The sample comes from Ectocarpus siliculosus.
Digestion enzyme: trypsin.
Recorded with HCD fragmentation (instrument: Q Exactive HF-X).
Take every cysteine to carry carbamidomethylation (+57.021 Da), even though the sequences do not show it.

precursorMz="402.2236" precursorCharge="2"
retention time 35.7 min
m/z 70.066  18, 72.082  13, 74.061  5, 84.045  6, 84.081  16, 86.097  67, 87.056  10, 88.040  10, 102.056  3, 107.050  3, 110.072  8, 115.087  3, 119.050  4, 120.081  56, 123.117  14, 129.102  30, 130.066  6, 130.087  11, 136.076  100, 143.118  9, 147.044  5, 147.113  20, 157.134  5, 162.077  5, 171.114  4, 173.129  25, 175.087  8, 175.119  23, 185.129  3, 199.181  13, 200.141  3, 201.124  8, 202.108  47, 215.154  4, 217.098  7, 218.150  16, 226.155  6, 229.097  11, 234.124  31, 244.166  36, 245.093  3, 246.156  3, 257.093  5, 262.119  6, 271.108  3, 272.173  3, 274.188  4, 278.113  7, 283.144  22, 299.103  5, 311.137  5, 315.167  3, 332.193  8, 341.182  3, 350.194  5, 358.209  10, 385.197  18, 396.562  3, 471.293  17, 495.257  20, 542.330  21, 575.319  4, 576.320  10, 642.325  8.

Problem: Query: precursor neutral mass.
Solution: Mass (neutral) 802.433 Da, computed as (m/z − 1.00728) × 2.

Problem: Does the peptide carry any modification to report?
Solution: No modifications to list.

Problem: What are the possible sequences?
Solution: NFALNPK
Certainty: 99%

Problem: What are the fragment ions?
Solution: {"imm. P": 70.066, "imm. K-NH3": 84.081, "imm. L/I": 86.097, "a1": 87.056, "imm. F": 120.081, "y1-H2O": 129.102, "y1-NH3": 130.087, "y1": 147.113, "y2-H2O": 226.155, "a2": 234.124, "y2": 244.166, "b2-NH3": 245.093, "b2": 262.119, "y3-NH3": 341.182, "y3": 358.209, "y4": 471.293, "y5": 542.330}